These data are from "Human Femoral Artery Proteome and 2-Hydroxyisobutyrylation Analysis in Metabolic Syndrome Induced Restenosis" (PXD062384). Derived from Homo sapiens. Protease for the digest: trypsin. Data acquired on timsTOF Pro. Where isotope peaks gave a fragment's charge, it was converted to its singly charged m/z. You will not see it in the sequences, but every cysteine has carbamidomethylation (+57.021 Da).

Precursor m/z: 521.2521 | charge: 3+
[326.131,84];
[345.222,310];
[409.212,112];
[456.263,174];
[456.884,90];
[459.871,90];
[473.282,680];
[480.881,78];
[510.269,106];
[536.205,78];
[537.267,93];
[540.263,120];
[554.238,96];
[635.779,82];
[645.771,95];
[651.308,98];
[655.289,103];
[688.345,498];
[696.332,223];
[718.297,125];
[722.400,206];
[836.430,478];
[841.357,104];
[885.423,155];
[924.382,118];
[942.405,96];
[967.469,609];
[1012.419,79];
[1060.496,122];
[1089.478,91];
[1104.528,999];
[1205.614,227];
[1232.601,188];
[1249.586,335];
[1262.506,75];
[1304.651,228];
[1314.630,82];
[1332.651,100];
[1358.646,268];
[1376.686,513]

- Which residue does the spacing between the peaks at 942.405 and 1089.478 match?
  The gap comes to 147.073. The residue that fits is phenylalanine (F), residue mass 147.068.

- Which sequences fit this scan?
  GEATVHMDTFQVAR
Confidence in the match: almost certain

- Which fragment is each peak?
  - y3, 345.222
- y4, 473.282
- y7, 836.430
- y8, 967.469
- y9, 1104.528
- y11, 1304.651
- y12 2+, 688.345
- b8, 841.357
- b9, 942.405
- b10, 1089.478
- y4-NH3, 456.263
- y12-NH3, 1358.646
- b9-H2O, 924.382

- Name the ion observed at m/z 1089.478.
  At m/z 1089.478: b10, corresponding to the first 10 residues (GEATVHMDTF), charge 1+.